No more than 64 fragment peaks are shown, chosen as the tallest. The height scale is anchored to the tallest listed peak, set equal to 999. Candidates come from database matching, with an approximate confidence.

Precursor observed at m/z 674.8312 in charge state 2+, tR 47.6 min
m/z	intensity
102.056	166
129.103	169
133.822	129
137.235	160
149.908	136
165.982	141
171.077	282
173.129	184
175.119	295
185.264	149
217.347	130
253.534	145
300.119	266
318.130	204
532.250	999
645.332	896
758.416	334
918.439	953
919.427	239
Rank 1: STELC(cam)IIGANDR (0.99)
Elemental formula: C54H93N17O21S
Matched intensity: 74%
Cleavages seen: 6 of 11
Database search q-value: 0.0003
Stretches of unproven order: S1-E3, G8-D11
Fragment annotation: 175.119 y1 | 532.250 y5 | 645.332 y6 | 758.416 y7 | 918.439 y8 | 318.130 b3 | 171.077 b2-H2O | 300.119 b3-H2O | 102.056 imm(E)

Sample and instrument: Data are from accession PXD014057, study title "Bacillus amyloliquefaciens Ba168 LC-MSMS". Sample organism: Bacillus amyloliquefaciens. Culture supernatant proteins precipitated with ammonium sulfate, FASP digestion with trypsin, C18 desalting; nanoLC-MS/MS on C18 (60 min gradient) with Q Exactive, positive mode, data-dependent top10 HCD. Recorded for this sample: strain: Ba168 (CGMCC 6462); material: culture supernatant proteins; medium: inorganic nitrogen medium (glucose, ammonium sulfate); time: 72 h; extract: ammonium sulfate precipitate, tryptic digest. Proteolysis was carried out with trypsin. MS used: Q Exactive.